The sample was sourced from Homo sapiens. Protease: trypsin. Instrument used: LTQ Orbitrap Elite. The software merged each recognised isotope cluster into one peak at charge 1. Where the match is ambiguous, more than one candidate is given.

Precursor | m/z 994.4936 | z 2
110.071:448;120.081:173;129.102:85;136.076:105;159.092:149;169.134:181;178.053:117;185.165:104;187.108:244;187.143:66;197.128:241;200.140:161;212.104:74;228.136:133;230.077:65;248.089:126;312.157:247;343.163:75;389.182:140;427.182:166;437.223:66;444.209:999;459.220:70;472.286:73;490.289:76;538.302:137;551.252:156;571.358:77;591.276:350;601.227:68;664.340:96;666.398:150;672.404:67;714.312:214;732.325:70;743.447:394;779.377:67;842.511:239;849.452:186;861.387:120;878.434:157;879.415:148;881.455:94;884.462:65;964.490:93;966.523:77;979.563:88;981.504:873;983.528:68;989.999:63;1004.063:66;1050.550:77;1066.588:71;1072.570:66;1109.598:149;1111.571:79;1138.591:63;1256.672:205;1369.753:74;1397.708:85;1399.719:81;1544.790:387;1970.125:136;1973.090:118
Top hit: EDSWTLFKPPPVFPVDN, probability 99%
PTMs: none | Chemical formula: C95H134N20O27 | Precursor mass error: -0.0 ppm | Share of listed intensity explained: 52% | Bonds covered: 8 of 16 | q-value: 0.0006 | Protein: FMR1-interacting protein NUFIP2 (NUFIP2, Q7Z417) | Residues: 331-347 | Specificity: one end was not made by the enzyme
Marked peaks: y2 (248.089); y4 (444.209); y5 (591.276); y8 (884.462); y9 (981.504); y10 (1109.598); y11 (1256.672); y12 (1369.753); b6 (732.325); b12 (1397.708); b13 (1544.790); y2-H2O (230.077); y4-NH3 (427.182); y9-NH3 (964.490); b5-H2O (601.227); b6-H2O (714.312); b7-H2O (861.387); int. PV-CO (169.134); int. PV (197.128); int. PVD (312.157); int. PPPVF (538.302); imm(F) (120.081); imm(W) (159.092)